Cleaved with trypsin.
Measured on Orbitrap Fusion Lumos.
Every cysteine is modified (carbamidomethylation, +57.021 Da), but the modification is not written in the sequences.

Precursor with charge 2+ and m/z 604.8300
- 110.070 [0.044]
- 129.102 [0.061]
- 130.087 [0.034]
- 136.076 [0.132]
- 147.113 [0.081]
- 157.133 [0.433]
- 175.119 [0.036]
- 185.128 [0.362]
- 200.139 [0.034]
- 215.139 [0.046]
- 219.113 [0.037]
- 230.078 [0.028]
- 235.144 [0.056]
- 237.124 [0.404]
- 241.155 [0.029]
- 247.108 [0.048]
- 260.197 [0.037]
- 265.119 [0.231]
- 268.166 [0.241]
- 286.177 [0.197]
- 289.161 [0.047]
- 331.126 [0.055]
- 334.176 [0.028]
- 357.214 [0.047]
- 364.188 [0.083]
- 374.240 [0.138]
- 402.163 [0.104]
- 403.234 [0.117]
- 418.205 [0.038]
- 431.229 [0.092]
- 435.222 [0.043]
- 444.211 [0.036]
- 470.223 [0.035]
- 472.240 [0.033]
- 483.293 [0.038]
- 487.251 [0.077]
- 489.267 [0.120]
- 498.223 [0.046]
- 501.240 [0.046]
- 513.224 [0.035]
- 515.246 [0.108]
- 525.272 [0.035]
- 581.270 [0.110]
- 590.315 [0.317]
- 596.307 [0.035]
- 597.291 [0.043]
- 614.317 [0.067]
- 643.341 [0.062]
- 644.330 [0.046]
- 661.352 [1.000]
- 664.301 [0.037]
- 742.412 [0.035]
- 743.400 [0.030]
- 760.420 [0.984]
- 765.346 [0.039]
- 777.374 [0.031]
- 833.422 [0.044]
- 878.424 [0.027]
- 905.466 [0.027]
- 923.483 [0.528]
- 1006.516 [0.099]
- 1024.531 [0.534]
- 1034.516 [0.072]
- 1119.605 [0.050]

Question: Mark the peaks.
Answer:
129.102 y(1)-H2O
130.087 y(1)-NH3
136.076 imm Y
147.113 y(1)
157.133 a(2)
185.128 b(2)
215.139 int. LT
230.078 int. DN
237.124 int. TY-CO
247.108 int. TY-H2O
260.197 y(2)
265.119 int. TY
268.166 b(3)-H2O
286.177 b(3)
331.126 int. TDN
334.176 int. YVA
357.214 y(3)-NH3
364.188 int. TYV
374.240 y(3)
402.163 int. ATDN
431.229 b(4)-H2O
435.222 int. TYVA
444.211 int. TDNI
472.240 y(4)-NH3
489.267 y(4)
590.315 y(5)
643.341 y(6)-H2O
644.330 y(6)-NH3
661.352 y(6)
742.412 y(7)-H2O
743.400 y(7)-NH3
760.420 y(7)
905.466 y(8)-H2O
923.483 y(8)
1006.516 y(9)-H2O
1024.531 y(9)
1119.605 y(10)-H2O

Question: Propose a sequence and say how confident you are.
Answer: ALTYVATDNIK (99%)

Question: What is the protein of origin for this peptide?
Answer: Testicular haploid expressed gene protein (g.28744, A0A1B6FJA8, Cuerna arida), residues 222 to 232.

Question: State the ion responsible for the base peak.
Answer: m/z 661.352 is labelled y(6), which refers to the last 6 residues (ATDNIK), charge 1+.